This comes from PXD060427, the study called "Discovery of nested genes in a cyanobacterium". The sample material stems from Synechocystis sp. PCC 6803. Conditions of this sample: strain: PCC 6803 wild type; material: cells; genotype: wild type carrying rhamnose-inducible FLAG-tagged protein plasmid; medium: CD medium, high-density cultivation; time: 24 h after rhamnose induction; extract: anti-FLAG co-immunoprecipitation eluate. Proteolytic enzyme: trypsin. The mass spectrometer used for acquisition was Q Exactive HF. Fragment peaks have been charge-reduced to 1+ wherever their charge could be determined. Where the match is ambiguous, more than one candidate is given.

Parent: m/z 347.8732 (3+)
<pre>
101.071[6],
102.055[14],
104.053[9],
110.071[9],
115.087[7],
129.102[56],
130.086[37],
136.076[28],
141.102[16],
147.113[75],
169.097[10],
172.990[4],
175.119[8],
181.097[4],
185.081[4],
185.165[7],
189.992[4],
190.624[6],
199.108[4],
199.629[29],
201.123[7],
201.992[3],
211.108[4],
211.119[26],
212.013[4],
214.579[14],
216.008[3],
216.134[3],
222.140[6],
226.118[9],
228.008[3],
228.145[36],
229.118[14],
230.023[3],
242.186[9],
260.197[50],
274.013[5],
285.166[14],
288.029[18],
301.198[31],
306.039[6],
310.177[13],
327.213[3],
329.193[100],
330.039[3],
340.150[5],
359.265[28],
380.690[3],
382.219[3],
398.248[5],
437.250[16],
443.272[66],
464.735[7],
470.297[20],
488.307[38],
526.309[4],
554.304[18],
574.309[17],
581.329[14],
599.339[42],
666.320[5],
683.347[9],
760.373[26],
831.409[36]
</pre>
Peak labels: y(1)+ +K 147.113; y(2)+ +L 260.197; y(3)+ +V 359.265; y(4)+ +E 488.307; b(2)+ +AR 228.145; b(3)+ +T 329.193; b(5)+ +PQ 554.304; b(6)+ +E 683.347; y(1)-H2O+ 129.102; y(1)-NH3+ 130.086; y(2)-H2O+ 242.186; y(4)-H2O+ 470.297; y(5)-NH3+ 599.339; b(2)-NH3+ 211.119; b(6)-NH3+ 666.320; a(3)+ 301.198; a(5)+ 526.309; internal TP-H2O 181.097; internal TP 199.108; internal EV-CO 201.123; internal EV-H2O 211.108; internal PQ 226.118; internal EV 229.118; Q immonium 101.071; E immonium 102.055
Peptide call: ARTPQEVLK
Confidence: confident
Lower-ranked matches: none in contention
PTMs: none
Elemental formula: C45H80N14O14
Calculated monoisotopic mass: 1040.5978 Da
Precursor error: -0.1 ppm
Share of listed intensity explained: 60%
Cleavages seen: 6 of 8
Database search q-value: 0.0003
Protein match: Glutamine synthetase (glnA, P77961)
Protein positions: 2-10
Species: Synechocystis sp.
Neutral mass: 1040.598 Da
Order taken from the database: A1-R2, P4-Q5